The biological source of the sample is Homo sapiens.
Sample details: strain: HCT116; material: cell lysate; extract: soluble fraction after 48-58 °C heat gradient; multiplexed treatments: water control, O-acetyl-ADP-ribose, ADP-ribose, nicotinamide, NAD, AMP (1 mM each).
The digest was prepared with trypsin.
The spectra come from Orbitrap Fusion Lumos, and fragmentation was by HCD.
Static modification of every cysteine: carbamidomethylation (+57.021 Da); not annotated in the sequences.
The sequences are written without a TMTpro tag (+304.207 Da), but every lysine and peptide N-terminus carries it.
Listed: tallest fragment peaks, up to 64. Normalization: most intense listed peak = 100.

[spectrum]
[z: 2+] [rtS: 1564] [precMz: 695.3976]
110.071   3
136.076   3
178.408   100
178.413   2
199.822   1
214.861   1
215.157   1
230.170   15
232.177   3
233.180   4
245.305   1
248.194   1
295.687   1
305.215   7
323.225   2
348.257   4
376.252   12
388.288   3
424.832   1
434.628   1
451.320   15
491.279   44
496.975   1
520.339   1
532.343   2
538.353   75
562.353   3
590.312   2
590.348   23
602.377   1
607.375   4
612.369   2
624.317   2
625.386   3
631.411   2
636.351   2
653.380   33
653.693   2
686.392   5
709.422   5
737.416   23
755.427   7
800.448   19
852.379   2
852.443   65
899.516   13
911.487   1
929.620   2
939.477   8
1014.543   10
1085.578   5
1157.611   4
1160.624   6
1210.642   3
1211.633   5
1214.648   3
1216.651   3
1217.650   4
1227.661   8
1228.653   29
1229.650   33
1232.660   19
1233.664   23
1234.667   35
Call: ADVFN[+0.9840]SK
Match confidence: very strong, 99%
Calculated monoisotopic mass: 1388.7797 Da
Precursor error: +0.7 ppm
Backbone bonds with an ion: 6 of 6
Stretches of unproven order: none
Matched peaks: y1 = 451.320, y2 = 538.353, y3 = 653.380, y4 = 800.448, y5 = 899.516, y6 = 1014.543, b1 = 376.252, b2 = 491.279, b3 = 590.348, b4 = 737.416, b5 = 852.443, b6 = 939.477, y2-H2O = 520.339, y3-NH3 = 636.351, a1 = 348.257, a3 = 562.353, a4 = 709.422, a6 = 911.487, precursor-H2O++ = 686.392, cleaved tag = 305.215